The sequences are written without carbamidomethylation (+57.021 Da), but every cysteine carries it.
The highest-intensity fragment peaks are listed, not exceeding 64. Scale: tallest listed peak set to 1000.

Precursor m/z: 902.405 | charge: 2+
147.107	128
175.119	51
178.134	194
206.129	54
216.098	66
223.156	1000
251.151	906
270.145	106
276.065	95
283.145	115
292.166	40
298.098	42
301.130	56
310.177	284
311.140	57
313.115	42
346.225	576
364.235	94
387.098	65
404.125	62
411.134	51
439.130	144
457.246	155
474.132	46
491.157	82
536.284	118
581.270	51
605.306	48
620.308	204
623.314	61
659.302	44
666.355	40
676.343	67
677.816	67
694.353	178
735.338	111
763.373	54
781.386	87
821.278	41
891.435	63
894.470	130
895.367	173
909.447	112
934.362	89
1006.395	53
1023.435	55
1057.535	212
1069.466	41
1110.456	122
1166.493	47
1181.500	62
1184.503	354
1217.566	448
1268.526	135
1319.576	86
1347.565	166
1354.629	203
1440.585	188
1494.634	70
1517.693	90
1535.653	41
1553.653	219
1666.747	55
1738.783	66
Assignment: HLLGDSASQCDYFYK, 99%
PTMs: only the fixed ones | Elemental formula: C80H114N20O26S | Calculated monoisotopic mass: 1802.7934 Da | Matched intensity: 75% | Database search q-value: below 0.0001 | Neutral mass: 1802.795 Da | Order taken from the database: G4-D5, Y14-K15
Identified fragments:
m/z 216.098: int. SQ
m/z 223.156: a2
m/z 251.151: b2
m/z 276.065: int. CD
m/z 283.145: int. YF-CO
m/z 292.166: y2-H2O
m/z 310.177: y2
m/z 311.140: int. YF
m/z 346.225: b3-H2O
m/z 364.235: b3
m/z 404.125: int. QCD
m/z 439.130: int. CDY
m/z 457.246: y3
m/z 491.157: int. SQCD
m/z 536.284: b5
m/z 605.306: b6-H2O
m/z 620.308: y4
m/z 623.314: b6
m/z 666.355: a7
m/z 676.343: b7-H2O
m/z 694.353: b7
m/z 735.338: y5
m/z 763.373: b8-H2O
m/z 781.386: b8
m/z 891.435: b9-H2O
m/z 895.367: y6
m/z 909.447: b9
m/z 1006.395: y7-NH3
m/z 1023.435: y7
m/z 1069.466: b10
m/z 1110.456: y8
m/z 1166.493: b11-H2O
m/z 1181.500: y9
m/z 1184.503: b11
m/z 1268.526: y10
m/z 1319.576: a12
m/z 1347.565: b12
m/z 1440.585: y12
m/z 1494.634: b13
m/z 1535.653: y13-H2O
m/z 1553.653: y13
m/z 1666.747: y14

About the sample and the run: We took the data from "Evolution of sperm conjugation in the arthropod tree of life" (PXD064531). Sample details: organism: Cuerna striata; material: spermatostyles (pooled from several males); extract: SDS-PAGE gel slice, in-gel tryptic digest; fraction: gel slice 4. Digestion of the proteins employed trypsin. Measurements were performed with Orbitrap Fusion Lumos as the instrument.